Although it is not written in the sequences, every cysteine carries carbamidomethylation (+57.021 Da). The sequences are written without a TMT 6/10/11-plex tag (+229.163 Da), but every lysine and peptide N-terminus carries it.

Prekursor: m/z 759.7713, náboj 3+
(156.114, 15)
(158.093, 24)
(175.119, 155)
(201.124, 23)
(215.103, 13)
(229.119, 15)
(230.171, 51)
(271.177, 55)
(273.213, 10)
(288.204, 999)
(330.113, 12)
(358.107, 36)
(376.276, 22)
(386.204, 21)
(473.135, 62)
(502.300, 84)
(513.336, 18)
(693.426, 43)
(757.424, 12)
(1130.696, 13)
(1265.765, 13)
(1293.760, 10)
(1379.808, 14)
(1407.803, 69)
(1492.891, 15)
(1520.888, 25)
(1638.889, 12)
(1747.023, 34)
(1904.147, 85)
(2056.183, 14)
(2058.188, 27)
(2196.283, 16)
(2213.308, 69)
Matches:
#1 AASLKSNYNLPM(ox)HK: 90%
Molecular formula: C93[13C]12H172N23[15N]3O27S
Share of listed intensity explained: 15%
Cleavages seen: 6 of 13
Protein's organism: Homo sapiens
Stretches of unproven order: A1-N7, P11-M12
Fragment assignments:
230.17 whole tag
273.21 a1
376.28 y1
513.34 y2
693.43 y4-CH4SO
757.42 y4
1130.70 b7
1265.77 a8
1293.76 b8
1379.81 a9
1407.80 b9
1492.89 a10
1520.89 b10

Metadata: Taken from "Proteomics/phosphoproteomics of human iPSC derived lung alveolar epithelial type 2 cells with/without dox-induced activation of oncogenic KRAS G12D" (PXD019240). Species: Homo sapiens. Recorded for this sample: strain: iPSC line with NKX2-1 GFP and SFTPC tdTomato reporters; material: iPSC-derived alveolar epithelial type 2 cells; genotype: doxycycline-inducible KRAS G12D in AAVS1; extract: whole proteome; tmt mix: doxycycline vs vehicle. Enzyme used for proteolysis: trypsin. Tandem mass spectra were obtained on Q Exactive HF-X. Where isotope peaks gave a fragment's charge, it was converted to its singly charged m/z.